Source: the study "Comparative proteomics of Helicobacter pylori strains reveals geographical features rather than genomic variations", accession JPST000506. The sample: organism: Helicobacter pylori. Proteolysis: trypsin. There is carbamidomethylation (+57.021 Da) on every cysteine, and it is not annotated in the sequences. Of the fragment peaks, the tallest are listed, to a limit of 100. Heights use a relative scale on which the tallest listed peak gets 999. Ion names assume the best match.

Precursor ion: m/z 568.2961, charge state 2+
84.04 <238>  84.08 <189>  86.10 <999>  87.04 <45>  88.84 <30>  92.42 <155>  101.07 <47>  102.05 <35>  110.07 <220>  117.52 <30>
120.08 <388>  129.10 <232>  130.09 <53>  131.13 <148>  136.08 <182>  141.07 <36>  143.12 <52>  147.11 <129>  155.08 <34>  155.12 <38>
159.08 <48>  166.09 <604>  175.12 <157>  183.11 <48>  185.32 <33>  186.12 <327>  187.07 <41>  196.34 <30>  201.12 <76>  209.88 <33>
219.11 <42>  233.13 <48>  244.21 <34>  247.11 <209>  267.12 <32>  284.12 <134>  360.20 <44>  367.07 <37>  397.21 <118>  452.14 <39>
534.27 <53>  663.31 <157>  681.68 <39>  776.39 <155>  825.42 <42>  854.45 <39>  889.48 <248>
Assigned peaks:
84.04 immonium E-H2O
86.10 immonium L/I
102.05 immonium E
175.12 y1
183.11 b2-CH4SO
219.11 a2
247.11 b2
360.20 b3
534.27 y4
663.31 y5
776.39 y6
889.48 y7
Likeliest peptide: VM(ox)LIELMDR, 99%
Calculated mass: 1134.5777 Da; Matched intensity: 39%; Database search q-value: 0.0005; Stretches of unproven order: V1-M2, L6-D8